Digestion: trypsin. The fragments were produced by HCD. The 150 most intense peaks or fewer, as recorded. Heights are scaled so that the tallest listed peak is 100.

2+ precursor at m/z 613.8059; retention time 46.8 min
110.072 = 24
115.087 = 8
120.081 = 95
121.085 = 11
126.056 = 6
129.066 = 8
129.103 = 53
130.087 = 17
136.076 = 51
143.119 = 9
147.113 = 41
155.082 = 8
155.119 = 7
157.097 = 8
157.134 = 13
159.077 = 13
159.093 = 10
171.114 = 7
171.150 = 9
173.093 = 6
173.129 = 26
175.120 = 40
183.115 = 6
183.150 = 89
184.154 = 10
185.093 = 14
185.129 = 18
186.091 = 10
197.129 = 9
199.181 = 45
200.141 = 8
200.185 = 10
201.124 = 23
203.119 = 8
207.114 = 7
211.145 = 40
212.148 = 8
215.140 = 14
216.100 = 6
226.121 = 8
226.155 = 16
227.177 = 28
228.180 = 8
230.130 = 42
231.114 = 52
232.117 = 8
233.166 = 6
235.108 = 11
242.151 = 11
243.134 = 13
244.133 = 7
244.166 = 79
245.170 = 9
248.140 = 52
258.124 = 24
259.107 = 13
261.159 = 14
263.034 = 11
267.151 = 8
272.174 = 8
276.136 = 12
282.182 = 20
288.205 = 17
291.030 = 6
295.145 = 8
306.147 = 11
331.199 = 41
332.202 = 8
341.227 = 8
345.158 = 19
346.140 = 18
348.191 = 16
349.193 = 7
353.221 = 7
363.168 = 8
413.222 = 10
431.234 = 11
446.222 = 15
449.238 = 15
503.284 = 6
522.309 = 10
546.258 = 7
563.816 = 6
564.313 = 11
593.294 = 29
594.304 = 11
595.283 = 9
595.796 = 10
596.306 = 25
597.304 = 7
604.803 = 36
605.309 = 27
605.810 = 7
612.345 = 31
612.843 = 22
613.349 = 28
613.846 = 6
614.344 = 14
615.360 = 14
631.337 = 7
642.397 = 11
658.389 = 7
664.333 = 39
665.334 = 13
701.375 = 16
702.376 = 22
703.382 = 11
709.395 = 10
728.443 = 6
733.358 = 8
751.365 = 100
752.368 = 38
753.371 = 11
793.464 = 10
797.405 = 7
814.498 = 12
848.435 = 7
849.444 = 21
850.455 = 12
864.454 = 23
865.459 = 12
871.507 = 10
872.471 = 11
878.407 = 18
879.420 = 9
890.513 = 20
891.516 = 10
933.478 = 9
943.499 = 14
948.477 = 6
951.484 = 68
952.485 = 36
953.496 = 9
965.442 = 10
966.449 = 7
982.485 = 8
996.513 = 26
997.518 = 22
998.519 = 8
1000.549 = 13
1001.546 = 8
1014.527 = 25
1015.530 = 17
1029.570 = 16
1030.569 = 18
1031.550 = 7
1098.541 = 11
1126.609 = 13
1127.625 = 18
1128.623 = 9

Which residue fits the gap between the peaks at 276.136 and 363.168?
The difference is 87.032, which corresponds to serine (S), residue mass 87.032.

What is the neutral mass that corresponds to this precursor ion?
Take the m/z, subtract 1.00728, multiply what remains by 2, and you get 1225.597 Da.

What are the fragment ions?
147.113: y1+, 244.166: y2+, 331.199: y3+, 446.222: y4+, 593.294: y5+, 664.333: y6+, 751.365: y7+, 864.454: y8+, 951.484: y9+, 1098.541: y10+, 276.136: b2+, 363.168: b3+, 129.103: y1-H2O+, 130.087: y1-NH3+, 226.155: y2-H2O+, 733.358: y7-H2O+, 933.478: y9-H2O+, 258.124: b2-H2O+, 259.107: b2-NH3+, 345.158: b3-H2O+, 346.140: b3-NH3+, 546.258: b5-NH3+, 878.407: b8-H2O+, 965.442: b9-H2O+, 248.140: a2+, 604.803: precursor-H2O++, 306.147: SAF internal, 348.191: FSL internal, 120.081: imm F, 121.085: imm F 13C, 245.170: y2+ 13C, 332.202: y3+ 13C, 349.193: FSL internal 13C, 605.309: precursor-H2O++ 13C, 605.810: precursor-H2O++ 13C2, 665.334: y6+ 13C, 752.368: y7+ 13C, 753.371: y7+ 13C2, 865.459: y8+ 13C, 952.485: y9+ 13C, 953.496: y9+ 13C2, 966.449: b9-H2O+ 13C

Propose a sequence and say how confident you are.
1. QFSLSAFDSPK (secure)

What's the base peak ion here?
mz=751.365; ion=y7+; description=the last 7 residues (SAFDSPK), charge 1+